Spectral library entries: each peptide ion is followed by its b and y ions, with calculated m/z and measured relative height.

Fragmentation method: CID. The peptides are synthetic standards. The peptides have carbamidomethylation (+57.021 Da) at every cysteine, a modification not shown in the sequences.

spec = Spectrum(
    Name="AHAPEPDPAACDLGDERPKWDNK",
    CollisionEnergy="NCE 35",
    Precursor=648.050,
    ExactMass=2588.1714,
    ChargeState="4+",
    m_z=[209.103, 261.156, 263.141, 280.140, 302.148, 315.175, 358.189, 359.661, 376.183, 377.193, 394.208, 396.532, 408.188, 415.539, 443.706, 453.233, 472.259, 479.225, 491.576, 506.236, 536.780, 544.919, 559.240, 562.262, 568.598, 592.277, 594.294, 601.597, 603.289, 616.754, 622.805, 624.628, 633.948, 662.971, 673.296, 676.646, 679.347, 690.357, 695.322, 718.315, 736.860, 738.336, 759.320, 777.015, 787.410, 794.366, 815.368, 816.875, 823.841, 840.052, 852.394, 886.405, 887.912, 901.892, 936.439, 943.511, 950.418, 957.442, 1014.466, 1042.479, 1072.553, 1107.000, 1107.505, 1117.473, 1155.526, 1165.019, 1232.500, 1517.633],
    relInt=[7, 8, 1, 14, 1, 1, 1, 2, 1, 1, 1, 1, 11, 1, 10, 4, 3, 12, 2, 16, 15, 8, 6, 4, 10, 6, 6, 3, 5, 14, 11, 100, 30, 1, 4, 1, 10, 3, 13, 41, 15, 6, 5, 43, 4, 34, 3, 40, 2, 1, 44, 8, 10, 2, 36, 2, 1, 3, 1, 7, 1, 1, 1, 1, 1, 1, 1, 1],
    assignment=["b2", "y2", "y6 3+", "b3", "b6 2+", "y7 3+", "y8 3+", "b7 2+", "y3", "b4", "y6 2+", "y9 3+", "b8 2+", "y10 3+", "b9 2+", "y11 3+", "y7 2+", "b10 2+", "y12 3+", "b5", "y8 2+", "y13 3+", "b11 2+", "y4", "y14 3+", "y15 3+", "y9 2+", "b17 3+", "b6", "b12 2+", "y10 2+", "y16 3+", "b18 3+", "y17 3+", "b13 2+", "b19 3+", "y11 2+", "y5", "y18 3+", "b7", "y12 2+", "y19 3+", "b15 2+", "b21 3+", "y6", "y21 3+", "b8", "y13 2+", "b16 2+", "y22 3+", "y14 2+", "b9", "y15 2+", "b17 2+", "y16 2+", "y7", "b18 2+", "b10", "b19 2+", "y18 2+", "y8", "y19 2+", "b20 2+", "b11", "y20 2+", "b21 2+", "b12", "b15"]
)

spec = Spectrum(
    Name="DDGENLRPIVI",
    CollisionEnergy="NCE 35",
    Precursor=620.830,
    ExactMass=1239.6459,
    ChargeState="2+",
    m_z=[231.061, 231.170, 288.083, 299.208, 344.254, 417.125, 441.307, 449.207, 477.293, 531.168, 555.283, 563.317, 597.408, 644.252, 710.492, 800.353, 824.535, 897.406, 953.578, 1010.490, 1010.599, 1109.559, 1125.626],
    relInt=[5, 5, 1, 1, 1, 4, 20, 2, 2, 6, 100, 8, 21, 6, 6, 34, 8, 1, 2, 14, 14, 8, 1],
    assignment=["b2", "y2", "b3", "y5 2+", "y3", "b4", "y4", "b8 2+", "y8 2+", "b5", "b10 2+", "y10 2+", "y5", "b6", "y6", "b7", "y7", "b8", "y8", "b9", "y9", "b10", "y10"]
)

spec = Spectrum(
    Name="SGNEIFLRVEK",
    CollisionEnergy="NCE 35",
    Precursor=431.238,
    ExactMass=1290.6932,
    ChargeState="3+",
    m_z=[145.061, 147.113, 259.104, 266.166, 276.155, 322.708, 375.224, 388.146, 396.242, 452.784, 459.246, 501.230, 508.780, 517.306, 531.325, 573.301, 574.327, 602.838, 644.409, 648.299, 761.383, 791.477, 904.561, 917.484, 1016.552, 1033.604],
    relInt=[14, 2, 3, 2, 1, 6, 1, 8, 37, 51, 1, 4, 8, 36, 1, 2, 100, 65, 1, 1, 1, 1, 1, 1, 1, 1],
    assignment=["b2", "y1", "b3", "y4 2+", "y2", "y5 2+", "y3", "b4", "y6 2+", "y7 2+", "b8 2+", "b5", "b9 2+", "y8 2+", "y4", "b10 2+", "y9 2+", "y10 2+", "y5", "b6", "b7", "y6", "y7", "b8", "b9", "y8"]
)

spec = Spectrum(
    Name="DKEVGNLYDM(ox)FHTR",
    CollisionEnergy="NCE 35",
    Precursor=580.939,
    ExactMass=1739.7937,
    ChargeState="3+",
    m_z=[236.624, 280.651, 354.168, 373.172, 378.698, 411.682, 460.230, 517.743, 529.262, 549.755, 560.294, 591.261, 606.777, 635.288, 643.305, 664.795, 684.822, 707.329, 733.324, 749.343, 756.389, 783.848, 813.391, 822.356, 919.452, 985.420, 1034.479, 1098.504, 1181.514, 1212.547, 1269.568, 1328.583, 1368.636],
    relInt=[1, 1, 11, 18, 2, 4, 1, 2, 3, 5, 100, 1, 4, 39, 12, 1, 44, 13, 11, 56, 15, 3, 2, 32, 3, 19, 8, 2, 1, 1, 1, 1, 1],
    assignment=["b4 2+", "y4 2+", "y5 2+", "b3", "b7 2+", "y6 2+", "b8 2+", "b9 2+", "b5", "y8 2+", "y4", "b10 2+", "y9 2+", "y10 2+", "b6", "b11 2+", "y11 2+", "y5", "b12 2+", "y12 2+", "b7", "b13 2+", "y13 2+", "y6", "b8", "y7", "b9", "y8", "b10", "y9", "y10", "b11", "y11"]
)

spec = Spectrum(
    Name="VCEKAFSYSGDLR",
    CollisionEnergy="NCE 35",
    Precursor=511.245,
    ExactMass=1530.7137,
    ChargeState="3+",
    m_z=[175.119, 202.119, 259.126, 260.106, 274.145, 288.203, 355.677, 368.178, 389.149, 399.193, 403.230, 411.694, 460.251, 472.727, 493.226, 517.244, 536.742, 547.283, 565.253, 572.293, 588.281, 622.766, 636.815, 679.308, 710.347, 716.830, 735.349, 797.379, 822.381, 944.447, 985.445, 1015.484, 1072.477, 1129.498],
    relInt=[2, 1, 1, 17, 14, 21, 16, 6, 9, 4, 15, 8, 65, 10, 43, 2, 10, 100, 4, 10, 4, 13, 90, 1, 23, 68, 13, 9, 20, 1, 8, 2, 1, 1],
    assignment=["y1", "y3 2+", "b4 2+", "b2", "y5 2+", "y2", "y6 2+", "b6 2+", "b3", "y7 2+", "y3", "b7 2+", "y4", "y8 2+", "b8 2+", "b4", "b9 2+", "y5", "b10 2+", "y10 2+", "b5", "b11 2+", "y11 2+", "b12 2+", "y6", "y12 2+", "b6", "y7", "b7", "y8", "b8", "y9", "b9", "b10"]
)

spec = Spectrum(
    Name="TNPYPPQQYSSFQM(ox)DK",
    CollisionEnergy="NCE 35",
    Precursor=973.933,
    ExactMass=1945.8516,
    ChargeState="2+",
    m_z=[313.151, 409.175, 476.214, 511.218, 537.234, 573.267, 639.277, 670.320, 684.302, 687.803, 736.330, 771.334, 798.378, 858.366, 866.388, 923.409, 926.437, 1021.430, 1089.500, 1149.488, 1176.532, 1263.564, 1277.547, 1374.599, 1410.632, 1471.652, 1538.691, 1634.716, 1685.726, 1731.768, 1800.753],
    relInt=[1, 1, 12, 1, 1, 1, 1, 1, 1, 1, 95, 2, 1, 5, 96, 1, 2, 4, 3, 2, 1, 1, 1, 7, 2, 100, 1, 2, 1, 2, 1],
    assignment=["b3", "y3", "b4", "y8 2+", "y4", "b5", "y10 2+", "b6", "y5", "y11 2+", "y12 2+", "y6", "b7", "y7", "y14 2+", "y15 2+", "b8", "y8", "b9", "y9", "b10", "b11", "y10", "y11", "b12", "y12", "b13", "y13", "b14", "y14", "b15"]
)